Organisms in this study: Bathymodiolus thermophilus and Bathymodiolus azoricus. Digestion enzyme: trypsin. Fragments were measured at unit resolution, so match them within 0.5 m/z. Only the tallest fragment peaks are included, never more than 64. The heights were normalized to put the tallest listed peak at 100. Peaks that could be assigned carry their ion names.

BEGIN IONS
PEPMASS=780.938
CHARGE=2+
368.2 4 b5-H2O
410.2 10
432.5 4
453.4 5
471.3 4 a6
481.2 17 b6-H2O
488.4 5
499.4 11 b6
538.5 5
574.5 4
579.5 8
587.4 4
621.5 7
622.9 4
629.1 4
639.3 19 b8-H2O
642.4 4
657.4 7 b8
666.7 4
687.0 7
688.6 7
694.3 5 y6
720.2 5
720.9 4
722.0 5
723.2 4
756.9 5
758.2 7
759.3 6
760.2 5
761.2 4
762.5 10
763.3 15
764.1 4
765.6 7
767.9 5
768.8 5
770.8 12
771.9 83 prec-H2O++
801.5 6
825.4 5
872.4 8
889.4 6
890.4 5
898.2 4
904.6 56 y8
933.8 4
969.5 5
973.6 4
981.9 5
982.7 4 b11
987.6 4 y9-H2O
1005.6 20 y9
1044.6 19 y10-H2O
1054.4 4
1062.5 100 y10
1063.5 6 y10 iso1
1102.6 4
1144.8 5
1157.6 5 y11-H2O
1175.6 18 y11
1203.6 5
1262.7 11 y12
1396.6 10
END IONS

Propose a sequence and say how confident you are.
LGGASIGTPIDFTAIK
Conf.: almost certain

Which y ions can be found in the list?
y6, y8, y9, y10, y11 and y12.

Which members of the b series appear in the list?
b6, b8 and b11.

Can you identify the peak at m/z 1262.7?
The peak at m/z 1262.7 belongs to y12, i.e. the last 12 residues (SIGTPIDFTAIK), charge 1+.